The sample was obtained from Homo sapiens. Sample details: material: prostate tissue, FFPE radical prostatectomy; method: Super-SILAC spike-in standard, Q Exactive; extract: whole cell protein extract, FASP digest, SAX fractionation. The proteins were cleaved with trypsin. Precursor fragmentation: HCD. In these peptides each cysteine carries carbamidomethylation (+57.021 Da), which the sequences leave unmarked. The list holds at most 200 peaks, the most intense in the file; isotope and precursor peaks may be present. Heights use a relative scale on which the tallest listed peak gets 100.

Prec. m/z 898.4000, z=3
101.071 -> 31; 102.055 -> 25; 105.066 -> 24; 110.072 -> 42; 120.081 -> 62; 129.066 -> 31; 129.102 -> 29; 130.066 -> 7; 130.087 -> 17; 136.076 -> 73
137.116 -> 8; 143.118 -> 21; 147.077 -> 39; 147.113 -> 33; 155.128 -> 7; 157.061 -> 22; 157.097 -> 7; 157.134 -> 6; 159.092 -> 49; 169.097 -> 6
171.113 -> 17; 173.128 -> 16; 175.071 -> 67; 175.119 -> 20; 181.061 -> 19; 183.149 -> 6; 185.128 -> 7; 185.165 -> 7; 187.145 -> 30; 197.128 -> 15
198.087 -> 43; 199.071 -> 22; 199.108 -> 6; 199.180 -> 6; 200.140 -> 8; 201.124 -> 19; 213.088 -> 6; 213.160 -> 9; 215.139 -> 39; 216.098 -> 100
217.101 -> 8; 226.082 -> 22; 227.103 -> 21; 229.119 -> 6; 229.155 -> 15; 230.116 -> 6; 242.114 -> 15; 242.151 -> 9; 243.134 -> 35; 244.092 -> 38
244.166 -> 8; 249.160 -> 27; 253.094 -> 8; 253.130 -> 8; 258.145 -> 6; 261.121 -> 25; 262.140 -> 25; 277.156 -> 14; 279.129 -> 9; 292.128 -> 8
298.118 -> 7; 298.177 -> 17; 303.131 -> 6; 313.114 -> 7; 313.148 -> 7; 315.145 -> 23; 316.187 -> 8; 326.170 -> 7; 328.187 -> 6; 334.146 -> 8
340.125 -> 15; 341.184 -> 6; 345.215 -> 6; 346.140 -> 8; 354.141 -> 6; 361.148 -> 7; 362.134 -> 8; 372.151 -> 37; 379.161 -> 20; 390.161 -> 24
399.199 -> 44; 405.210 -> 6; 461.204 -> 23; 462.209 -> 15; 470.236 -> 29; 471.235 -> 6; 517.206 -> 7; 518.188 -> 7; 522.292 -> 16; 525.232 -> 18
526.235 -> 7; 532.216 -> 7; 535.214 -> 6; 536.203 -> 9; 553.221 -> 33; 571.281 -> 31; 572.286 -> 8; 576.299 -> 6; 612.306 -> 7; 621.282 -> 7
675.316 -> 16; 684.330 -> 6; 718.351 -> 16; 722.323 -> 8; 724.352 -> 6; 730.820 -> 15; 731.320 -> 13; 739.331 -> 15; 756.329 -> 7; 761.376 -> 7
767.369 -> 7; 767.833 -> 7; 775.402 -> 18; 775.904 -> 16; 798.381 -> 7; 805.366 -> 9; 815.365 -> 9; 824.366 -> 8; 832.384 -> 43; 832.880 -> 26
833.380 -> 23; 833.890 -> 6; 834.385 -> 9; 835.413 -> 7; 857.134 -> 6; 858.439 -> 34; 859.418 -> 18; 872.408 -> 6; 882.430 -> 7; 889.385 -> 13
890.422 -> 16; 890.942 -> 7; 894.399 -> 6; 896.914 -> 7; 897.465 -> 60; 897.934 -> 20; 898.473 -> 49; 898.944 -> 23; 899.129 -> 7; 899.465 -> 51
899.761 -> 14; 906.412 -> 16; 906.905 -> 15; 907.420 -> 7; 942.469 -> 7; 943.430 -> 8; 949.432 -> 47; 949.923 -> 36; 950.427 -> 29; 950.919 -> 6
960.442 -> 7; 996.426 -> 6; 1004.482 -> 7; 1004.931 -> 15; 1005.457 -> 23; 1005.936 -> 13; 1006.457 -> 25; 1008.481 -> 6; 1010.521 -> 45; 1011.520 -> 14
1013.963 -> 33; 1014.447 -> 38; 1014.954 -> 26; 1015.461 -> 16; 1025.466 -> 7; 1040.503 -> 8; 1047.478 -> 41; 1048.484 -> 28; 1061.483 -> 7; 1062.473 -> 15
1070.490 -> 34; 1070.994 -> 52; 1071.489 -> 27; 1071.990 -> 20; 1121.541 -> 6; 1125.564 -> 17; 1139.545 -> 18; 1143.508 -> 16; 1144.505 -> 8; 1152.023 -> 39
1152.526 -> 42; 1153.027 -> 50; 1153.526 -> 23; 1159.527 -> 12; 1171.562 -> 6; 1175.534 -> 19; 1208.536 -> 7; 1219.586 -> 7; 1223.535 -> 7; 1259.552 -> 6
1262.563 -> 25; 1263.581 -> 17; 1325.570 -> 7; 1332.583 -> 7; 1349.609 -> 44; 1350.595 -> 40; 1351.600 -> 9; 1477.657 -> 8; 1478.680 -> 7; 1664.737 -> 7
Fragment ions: y1 (147.113) | y2 (262.140) | y3 (399.199) | y4 (470.236) | y5 (571.281) | y6 (718.351) | y7 (832.384) | y8 (960.442) | y9 (1047.478) | y10 (1175.534) | y11 (1262.563) | y12 (1349.609) | y12(2+) (675.316) | y13 (1477.657) | y13(2+) (739.331) | y16(2+) (949.432) | y17(2+) (1013.963) | y18(2+) (1070.490) | y19(2+) (1152.023) | y21(2+) (1259.552) | b2 (175.071) | b4 (390.161) | b5 (553.221) | y1-H2O (129.102) | y1-NH3 (130.087) | y7-NH3 (815.365) | y8-NH3 (943.430) | y12-NH3 (1332.583) | y13-NH3(2+) (730.820) | y17-H2O(2+) (1004.931) | y18-H2O(2+) (1061.483) | y19-NH3(2+) (1143.508) | b2-H2O (157.061) | b3-H2O (244.092) | b4-H2O (372.151) | b5-H2O (535.214) | b5-NH3 (536.203) | b11-H2O (1325.570) | a2 (147.077) | a5 (525.232) | int(SQ-H2O) (198.087) | int(IE-CO) (215.139) | int(SQ) (216.098) | int(IE) (243.134) | int(YI-CO) (249.160) | int(HD) (253.094) | int(YI) (277.156) | int(QY) (292.128) | int(SSQ) (303.131) | int(WQ) (315.145) | int(SQY-H2O) (361.148) | int(SQY) (379.161) | int(QYI) (405.210) | immonium Q (101.071) | immonium E (102.055) | immonium H (110.072) | immonium F (120.081) | immonium Y (136.076) | immonium W (159.092) | int(SQ) 13C (217.101) | y4 13C (471.235) | a5 13C (526.235) | y5 13C (572.286) | y13-NH3(2+) 13C (731.320) | y7 13C (833.380) | y7 13C2 (834.385) | y9 13C (1048.484) | y18(2+) 13C (1070.994) | y18(2+) 13C2 (1071.489) | y18(2+) 13C3 (1071.990) | y19(2+) 13C (1152.526) | y19(2+) 13C2 (1153.027) | y19(2+) 13C3 (1153.526)
Best candidate: SSSQYIESFWQSSQSQNFTAHDK with an M+1 precursor - good
Calculated monoisotopic mass: 2691.1837 Da | Source protein: Torsin-1A-interacting protein 1 (TOR1AIP1, Q5JTV8) | Residues: 252-274 | Organism: Homo sapiens